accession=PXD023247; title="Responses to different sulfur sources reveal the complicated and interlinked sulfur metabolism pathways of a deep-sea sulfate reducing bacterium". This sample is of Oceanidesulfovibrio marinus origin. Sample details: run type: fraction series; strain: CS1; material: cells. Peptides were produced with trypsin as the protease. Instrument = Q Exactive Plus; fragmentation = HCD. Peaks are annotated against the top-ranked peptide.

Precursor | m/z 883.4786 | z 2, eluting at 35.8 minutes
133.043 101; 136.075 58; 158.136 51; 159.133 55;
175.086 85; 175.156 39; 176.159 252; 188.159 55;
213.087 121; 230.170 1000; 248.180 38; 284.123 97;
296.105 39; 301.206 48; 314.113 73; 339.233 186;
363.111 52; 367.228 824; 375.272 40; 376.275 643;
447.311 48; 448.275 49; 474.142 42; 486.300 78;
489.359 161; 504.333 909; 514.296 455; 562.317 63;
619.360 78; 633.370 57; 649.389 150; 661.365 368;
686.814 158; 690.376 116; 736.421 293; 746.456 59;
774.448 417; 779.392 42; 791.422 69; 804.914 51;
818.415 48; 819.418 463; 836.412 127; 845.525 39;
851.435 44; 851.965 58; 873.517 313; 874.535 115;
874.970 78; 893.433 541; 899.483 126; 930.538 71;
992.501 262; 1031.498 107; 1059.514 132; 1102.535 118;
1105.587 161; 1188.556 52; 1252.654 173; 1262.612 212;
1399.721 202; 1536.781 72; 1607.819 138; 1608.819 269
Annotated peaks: y1 at 376.275 | y2 at 447.311 | y3 at 504.333 | y4 at 619.360 | y5 at 779.392 | y6 at 836.412 | y7 at 893.433 | y8 at 992.501 | y9 at 1105.587 | y10 at 1252.654 | y11 at 1399.721 | b1 at 367.228 | b2 at 514.296 | b3 at 661.365 | b4 at 774.448 | b5 at 873.517 | b6 at 930.538 | b9 at 1262.612 | a1 at 339.233 | a2 at 486.300 | a3 at 633.370 | a4 at 746.456 | a5 at 845.525 | immonium C(cam) at 133.043 | intact tag at 230.170
Sequence: [TMT6plex]-HFFLVGGC[Carbamidomethyl]DGAK[TMT6plex]
How sure: 0.99
Calculated monoisotopic mass: 1764.9387 Da
Measured neutral mass: 1764.943 Da